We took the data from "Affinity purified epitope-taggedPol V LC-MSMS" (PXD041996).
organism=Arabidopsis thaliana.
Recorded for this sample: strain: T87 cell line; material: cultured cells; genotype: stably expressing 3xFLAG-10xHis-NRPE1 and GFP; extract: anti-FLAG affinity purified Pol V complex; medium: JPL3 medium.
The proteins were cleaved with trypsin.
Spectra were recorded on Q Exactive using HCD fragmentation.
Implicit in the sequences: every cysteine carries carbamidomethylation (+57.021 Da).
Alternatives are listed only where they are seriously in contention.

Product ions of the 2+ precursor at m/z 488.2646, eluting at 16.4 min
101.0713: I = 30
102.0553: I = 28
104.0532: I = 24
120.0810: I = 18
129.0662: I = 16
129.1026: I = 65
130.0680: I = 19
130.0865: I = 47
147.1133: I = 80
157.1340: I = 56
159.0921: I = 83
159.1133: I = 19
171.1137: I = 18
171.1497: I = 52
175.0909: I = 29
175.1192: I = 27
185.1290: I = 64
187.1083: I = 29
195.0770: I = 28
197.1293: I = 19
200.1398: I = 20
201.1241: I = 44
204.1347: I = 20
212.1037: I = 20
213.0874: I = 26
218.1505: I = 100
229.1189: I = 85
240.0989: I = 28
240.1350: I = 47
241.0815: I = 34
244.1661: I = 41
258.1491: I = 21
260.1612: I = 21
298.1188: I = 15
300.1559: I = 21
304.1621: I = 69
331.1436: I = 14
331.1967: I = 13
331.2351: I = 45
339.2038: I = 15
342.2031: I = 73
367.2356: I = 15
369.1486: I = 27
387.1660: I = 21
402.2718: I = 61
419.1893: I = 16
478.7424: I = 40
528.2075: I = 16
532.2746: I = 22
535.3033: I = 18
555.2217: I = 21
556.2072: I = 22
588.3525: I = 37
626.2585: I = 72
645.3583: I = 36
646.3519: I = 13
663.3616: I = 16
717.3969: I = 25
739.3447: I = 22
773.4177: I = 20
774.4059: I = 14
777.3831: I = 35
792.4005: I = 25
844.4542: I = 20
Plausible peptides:
  VVSDMLSPK, fairly confident, 90%
Mods: none
Elemental formula: C42H74N10O14S
Calculated monoisotopic mass: 974.5107 Da
Error: +4.1 ppm
Intensity explained: 17%
Cleavages seen: 4 of 8
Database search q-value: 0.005
Measured neutral mass: 974.515 Da
Identified fragments: 104.0532 -> Imm-M | 129.1026 -> y1-H2O | 130.0865 -> y1-NH3 | 147.1133 -> y1 | 171.1497 -> a2 | 244.1661 -> y2 | 331.1967 -> y3 | 777.3831 -> y7
Further peaks fit a co-eluting peptide: QEEWALAK [z=2] - 218.1505 -> y2 | 331.2351 -> y3 | 402.2718 -> y4 | 588.3525 -> y5 | 717.3969 -> y6